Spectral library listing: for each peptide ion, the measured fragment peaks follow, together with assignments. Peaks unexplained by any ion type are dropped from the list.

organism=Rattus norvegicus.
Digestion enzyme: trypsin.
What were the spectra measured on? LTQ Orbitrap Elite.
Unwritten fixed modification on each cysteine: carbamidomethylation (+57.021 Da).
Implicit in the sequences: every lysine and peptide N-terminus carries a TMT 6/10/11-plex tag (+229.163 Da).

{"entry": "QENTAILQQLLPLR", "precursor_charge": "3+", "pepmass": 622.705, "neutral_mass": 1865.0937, "mzs": [175.119, 183.150, 211.144, 230.170, 242.150, 368.231, 385.256, 498.344, 611.427, 702.361, 739.494, 773.399, 867.557, 886.499], "intensities": [40, 21, 13, 48, 30, 45, 76, 41, 36, 56, 35, 100, 40, 65], "annotation": ["y1", "int LP-CO", "int LP", "tag ion", "int LQ", "y3-NH3", "y3", "y4", "y5", "b4", "y6", "b5", "y7", "b6"]}
ID confidence: 0.99

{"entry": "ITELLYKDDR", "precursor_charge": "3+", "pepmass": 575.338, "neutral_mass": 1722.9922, "mzs": [102.055, 136.076, 175.119, 230.170, 290.146, 315.259, 343.255, 405.174, 444.304, 473.296, 573.346, 686.429, 691.386, 717.935, 775.444, 799.521, 925.509, 1381.775], "intensities": [10, 36, 71, 100, 92, 11, 18, 7, 11, 6, 25, 20, 12, 34, 19, 10, 7, 6], "annotation": ["imm(E)", "imm(Y)", "y1", "tag ion", "y2", "a1", "b1", "y3", "b2", "int KD", "b3", "b4", "y9++", "b8++", "b9++", "b5", "y5", "y9"]}
ID confidence: 0.99